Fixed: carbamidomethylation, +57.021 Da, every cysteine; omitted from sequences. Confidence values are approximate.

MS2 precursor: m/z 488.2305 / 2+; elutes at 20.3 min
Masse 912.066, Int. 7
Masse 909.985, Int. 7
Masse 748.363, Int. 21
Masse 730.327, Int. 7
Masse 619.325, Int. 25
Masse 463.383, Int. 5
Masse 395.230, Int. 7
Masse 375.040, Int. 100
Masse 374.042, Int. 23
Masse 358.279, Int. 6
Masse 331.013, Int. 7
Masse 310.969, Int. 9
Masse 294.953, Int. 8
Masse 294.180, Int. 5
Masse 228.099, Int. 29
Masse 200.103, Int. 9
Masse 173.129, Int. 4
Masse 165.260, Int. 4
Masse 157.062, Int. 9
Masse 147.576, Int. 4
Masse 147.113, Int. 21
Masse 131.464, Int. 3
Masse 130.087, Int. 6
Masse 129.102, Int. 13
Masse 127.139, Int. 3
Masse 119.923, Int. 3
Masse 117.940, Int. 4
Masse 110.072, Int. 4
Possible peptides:
#1 [Acetyl]-GGAESHTFK: 0.99
Modified residues: acetylation on the N-terminus
Chemical formula: C42H62N12O15
Calculated monoisotopic mass: 974.4458 Da
Explained intensity: 42%
Organism: Homo sapiens
Precursor neutral mass: 974.446 Da
Fragment ions: [(147.113, "y1"), (294.180, "y2"), (395.230, "y3"), (619.325, "y5"), (748.363, "y6"), (157.062, "b2"), (228.099, "b3"), (129.102, "y1-H2O"), (130.087, "y1-NH3"), (200.103, "a3"), (110.072, "H immonium")]

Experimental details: Source organism: Homo sapiens. Proteins were proteolysed with trypsin. Which fragmentation method? HCD.